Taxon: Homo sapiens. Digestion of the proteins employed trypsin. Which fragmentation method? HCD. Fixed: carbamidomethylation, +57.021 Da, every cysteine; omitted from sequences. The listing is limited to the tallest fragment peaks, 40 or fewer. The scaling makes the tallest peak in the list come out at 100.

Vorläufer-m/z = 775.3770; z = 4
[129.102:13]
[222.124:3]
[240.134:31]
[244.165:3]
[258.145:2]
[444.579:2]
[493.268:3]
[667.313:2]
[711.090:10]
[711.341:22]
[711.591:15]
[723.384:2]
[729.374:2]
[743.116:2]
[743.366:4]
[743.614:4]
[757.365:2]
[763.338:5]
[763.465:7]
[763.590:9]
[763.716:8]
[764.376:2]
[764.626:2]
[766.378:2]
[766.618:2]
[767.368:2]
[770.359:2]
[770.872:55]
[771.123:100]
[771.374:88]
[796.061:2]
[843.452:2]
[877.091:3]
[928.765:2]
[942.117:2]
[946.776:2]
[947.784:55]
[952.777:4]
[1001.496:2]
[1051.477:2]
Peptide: EKPDQDAEGKAEEKEGEKDAAAAKEEAPK
Estimated confidence: 90%
Could also be: none close
Elemental formula: C128H208N36O53 | Precursor error: +3.3 ppm | Bonds covered: 9 of 28 | From protein: Brain acid soluble protein 1 (BASP1, P80723) | Organism: Homo sapiens | Observed mass: 3097.479 Da | Order not shown by the fragments: P3-D4, Q5-D6, A7-E8, G9-D19, A22-E26, P28-K29
Assignments: precursor-NH3^4 = 771.123, precursor-NH3^4+i = 771.374, precursor-H2O^4 = 770.872, y27^3 = 947.784, b2-H2O = 240.134, y27^4+i = 711.341, y27^4+2i = 711.591, y1-H2O = 129.102, y27^4 = 711.090, y28^4+i = 743.366, y28^4+2i = 743.614, y2 = 244.165, y25^3 = 877.091, y10^2 = 493.268, y21^3 = 729.374, y28^4 = 743.116, y23^3 = 796.061, b2 = 258.145, b26^3 = 928.765, y8 = 843.452